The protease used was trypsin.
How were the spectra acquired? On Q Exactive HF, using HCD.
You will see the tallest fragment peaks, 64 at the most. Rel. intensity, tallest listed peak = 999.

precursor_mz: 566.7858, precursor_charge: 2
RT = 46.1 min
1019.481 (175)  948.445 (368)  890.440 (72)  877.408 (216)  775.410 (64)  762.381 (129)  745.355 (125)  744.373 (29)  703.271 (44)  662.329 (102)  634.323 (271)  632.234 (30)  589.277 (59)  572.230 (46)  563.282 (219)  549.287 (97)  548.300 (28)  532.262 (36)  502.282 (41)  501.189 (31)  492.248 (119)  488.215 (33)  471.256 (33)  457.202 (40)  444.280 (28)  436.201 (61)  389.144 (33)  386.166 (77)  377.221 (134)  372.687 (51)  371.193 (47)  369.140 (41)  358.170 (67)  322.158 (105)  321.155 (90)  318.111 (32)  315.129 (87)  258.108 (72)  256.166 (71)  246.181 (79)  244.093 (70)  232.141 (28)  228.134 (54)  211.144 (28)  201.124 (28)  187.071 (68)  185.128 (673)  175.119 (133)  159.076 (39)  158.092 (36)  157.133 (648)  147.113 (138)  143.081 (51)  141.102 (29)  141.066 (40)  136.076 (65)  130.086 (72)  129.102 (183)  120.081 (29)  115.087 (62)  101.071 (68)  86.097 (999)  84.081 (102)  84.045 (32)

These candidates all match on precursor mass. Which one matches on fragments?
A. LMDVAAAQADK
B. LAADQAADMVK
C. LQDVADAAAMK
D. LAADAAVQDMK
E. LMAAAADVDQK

Chosen: B (LAADQAADMVK).

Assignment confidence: 99%
Peak identities: y1 +K at 147.113 | y2 +V at 246.181 | y3 +M at 377.221 | y4 +D at 492.248 | y5 +A at 563.282 | y6 +A at 634.323 | y7 +Q at 762.381 | y8 +D at 877.408 | y9 +A at 948.445 | y10 +A at 1019.481 | b2 +LA at 185.128 | b3 +A at 256.166 | b4 +D at 371.193 | y1-H2O at 129.102 | y1-NH3 at 130.086 | y7-H2O at 744.373 | y7-NH3 at 745.355 | y7-H2O 2+ at 372.687 | a2 at 157.133 | int. AA-CO at 115.087 | int. AA at 143.081 | int. AD-CO at 159.076 | int. AD at 187.071 | int. DQ at 244.093 | int. AAD at 258.108 | int. ADQ at 315.129 | int. ADM at 318.111 | int. AADQ at 386.166 | immonium Q-NH3 at 84.045 | immonium K-NH3 at 84.081 | immonium L/I at 86.097 | immonium Q at 101.071